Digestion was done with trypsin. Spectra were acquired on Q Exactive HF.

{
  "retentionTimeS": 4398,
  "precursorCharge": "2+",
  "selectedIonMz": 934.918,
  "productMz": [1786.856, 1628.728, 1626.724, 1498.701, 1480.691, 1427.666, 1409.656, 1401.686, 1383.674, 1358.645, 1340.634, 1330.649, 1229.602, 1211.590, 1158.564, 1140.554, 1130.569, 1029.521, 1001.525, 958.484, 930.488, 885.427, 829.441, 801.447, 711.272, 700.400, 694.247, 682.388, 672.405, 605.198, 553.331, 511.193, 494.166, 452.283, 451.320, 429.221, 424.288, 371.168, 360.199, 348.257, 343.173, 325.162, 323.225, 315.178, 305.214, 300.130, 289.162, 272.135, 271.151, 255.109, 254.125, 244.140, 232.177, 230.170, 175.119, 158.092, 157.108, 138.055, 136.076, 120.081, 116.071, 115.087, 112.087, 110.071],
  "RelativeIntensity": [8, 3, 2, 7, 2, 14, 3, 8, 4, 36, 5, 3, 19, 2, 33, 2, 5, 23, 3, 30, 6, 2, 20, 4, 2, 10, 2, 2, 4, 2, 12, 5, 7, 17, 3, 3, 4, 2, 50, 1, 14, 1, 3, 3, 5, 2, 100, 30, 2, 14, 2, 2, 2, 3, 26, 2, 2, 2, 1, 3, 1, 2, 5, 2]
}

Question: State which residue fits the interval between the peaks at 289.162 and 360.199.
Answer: Spacing 71.037 -> alanine (A), residue mass 71.037.

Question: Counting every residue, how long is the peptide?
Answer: The peptide is 13 residues long.

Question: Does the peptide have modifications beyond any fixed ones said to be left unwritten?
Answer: Yes. Modification entry: a TMTpro tag on the N-terminus and trioxidation on C10.

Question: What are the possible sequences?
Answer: [TMTpro]-FTFEEAEAEC[Trioxidation]ANR
Estimated confidence: 90%

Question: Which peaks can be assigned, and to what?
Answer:
ion	m/z
Imm-R-NH3	112.087
Imm-F	120.081
y1-H2O	157.108
y1-NH3	158.092
y1	175.119
y2-H2O	271.151
y2-NH3	272.135
y2	289.162
tag ion	305.214
y3-NH3	343.173
y3	360.199
a1	424.288
b1	452.283
y4-NH3	494.166
y4	511.193
b2	553.331
a3	672.405
b3-H2O	682.388
y6-NH3	694.247
b3	700.400
y6	711.272
a4	801.447
b4	829.441
a5	930.488
b5	958.484
a6	1001.525
b6	1029.521
a7	1130.569
b7-H2O	1140.554
b7	1158.564
b8-H2O	1211.590
b8	1229.602
a9	1330.649
b9-H2O	1340.634
b9	1358.645

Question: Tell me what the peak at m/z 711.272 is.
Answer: That's y6 at m/z 711.272, in other words the last 6 residues (AECANR), charge 1+.

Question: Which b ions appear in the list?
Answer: b1, b2, b3, b4, b5, b6, b7, b8 and b9.

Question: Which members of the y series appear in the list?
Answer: y1, y2, y3, y4 and y6.